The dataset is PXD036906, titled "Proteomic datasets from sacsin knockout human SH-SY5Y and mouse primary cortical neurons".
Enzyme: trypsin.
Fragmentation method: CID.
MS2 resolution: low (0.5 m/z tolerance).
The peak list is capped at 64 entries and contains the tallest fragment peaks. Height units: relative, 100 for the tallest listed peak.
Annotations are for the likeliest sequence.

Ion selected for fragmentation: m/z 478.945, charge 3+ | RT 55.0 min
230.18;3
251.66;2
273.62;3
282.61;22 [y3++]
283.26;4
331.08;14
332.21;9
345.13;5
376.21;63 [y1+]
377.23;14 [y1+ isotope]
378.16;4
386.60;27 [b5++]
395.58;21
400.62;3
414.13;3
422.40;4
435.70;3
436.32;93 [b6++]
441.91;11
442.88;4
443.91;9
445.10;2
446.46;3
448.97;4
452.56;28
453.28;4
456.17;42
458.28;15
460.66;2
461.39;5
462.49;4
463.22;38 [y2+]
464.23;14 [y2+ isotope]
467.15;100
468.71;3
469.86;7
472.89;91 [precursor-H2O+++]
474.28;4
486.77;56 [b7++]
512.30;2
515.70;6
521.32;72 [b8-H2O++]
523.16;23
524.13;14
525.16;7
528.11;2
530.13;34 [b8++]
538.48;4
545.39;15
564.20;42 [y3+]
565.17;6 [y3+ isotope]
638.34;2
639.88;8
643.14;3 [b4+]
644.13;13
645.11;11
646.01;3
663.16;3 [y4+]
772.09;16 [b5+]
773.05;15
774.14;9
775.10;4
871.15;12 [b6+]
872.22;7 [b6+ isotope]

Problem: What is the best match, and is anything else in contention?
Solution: {"(tmt)-GLNEEVTSK(tmt)": "99%"}

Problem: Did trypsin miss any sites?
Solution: Zero.